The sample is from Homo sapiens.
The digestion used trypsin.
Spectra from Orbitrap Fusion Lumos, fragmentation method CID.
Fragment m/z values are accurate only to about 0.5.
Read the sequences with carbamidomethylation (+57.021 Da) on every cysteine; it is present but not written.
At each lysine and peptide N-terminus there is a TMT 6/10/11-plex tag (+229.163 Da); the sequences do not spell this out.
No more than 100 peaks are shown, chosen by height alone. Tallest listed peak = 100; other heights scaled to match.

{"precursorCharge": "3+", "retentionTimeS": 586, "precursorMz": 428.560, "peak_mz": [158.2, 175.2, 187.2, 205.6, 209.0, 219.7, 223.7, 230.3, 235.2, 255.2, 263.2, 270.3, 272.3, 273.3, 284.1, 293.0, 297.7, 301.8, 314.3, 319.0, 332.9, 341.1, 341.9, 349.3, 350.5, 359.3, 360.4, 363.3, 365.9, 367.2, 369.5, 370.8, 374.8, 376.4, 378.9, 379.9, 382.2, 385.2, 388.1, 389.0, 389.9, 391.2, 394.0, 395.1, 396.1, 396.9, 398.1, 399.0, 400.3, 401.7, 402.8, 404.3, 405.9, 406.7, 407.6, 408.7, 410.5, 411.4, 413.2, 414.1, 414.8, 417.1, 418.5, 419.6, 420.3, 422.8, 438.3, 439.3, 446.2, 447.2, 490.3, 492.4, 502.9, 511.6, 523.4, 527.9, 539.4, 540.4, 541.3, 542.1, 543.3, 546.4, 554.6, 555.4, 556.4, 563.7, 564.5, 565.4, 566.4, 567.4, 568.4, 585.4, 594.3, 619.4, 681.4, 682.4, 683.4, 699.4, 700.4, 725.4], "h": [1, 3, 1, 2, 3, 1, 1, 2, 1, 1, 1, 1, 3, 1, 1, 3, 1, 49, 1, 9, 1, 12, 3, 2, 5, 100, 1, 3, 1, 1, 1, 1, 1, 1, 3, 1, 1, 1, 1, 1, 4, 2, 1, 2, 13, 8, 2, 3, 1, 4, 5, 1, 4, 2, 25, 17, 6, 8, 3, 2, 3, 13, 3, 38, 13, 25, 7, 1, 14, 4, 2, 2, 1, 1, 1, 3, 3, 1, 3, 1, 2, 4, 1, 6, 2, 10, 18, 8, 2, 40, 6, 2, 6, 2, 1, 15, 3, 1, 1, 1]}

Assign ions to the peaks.
446.2: y4, 301.8: y5^2 +R, 359.3: y6^2 +D, 438.3: b2 +AH, 567.4: b3 +E, 682.4: b4 +D, 419.6: b5^2 +R, 555.4: b8^2 +PSS, 539.4: a3, 422.8: precursor-H2O^3, 439.3: b2 isotope, 447.2: y4 isotope, 568.4: b3 isotope, 683.4: b4 isotope

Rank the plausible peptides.
AHEDRPSSR (confidence 99%)

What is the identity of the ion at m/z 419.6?
m/z 419.6 is due to b5^2, that is, the first 5 residues (AHEDR), charge 2+.

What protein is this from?
Kin of IRRE-like protein 1 (KIRREL1, Q96J84), residues 610 to 618.

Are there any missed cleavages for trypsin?
There are none.

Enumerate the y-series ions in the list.
y4, y5 and y6.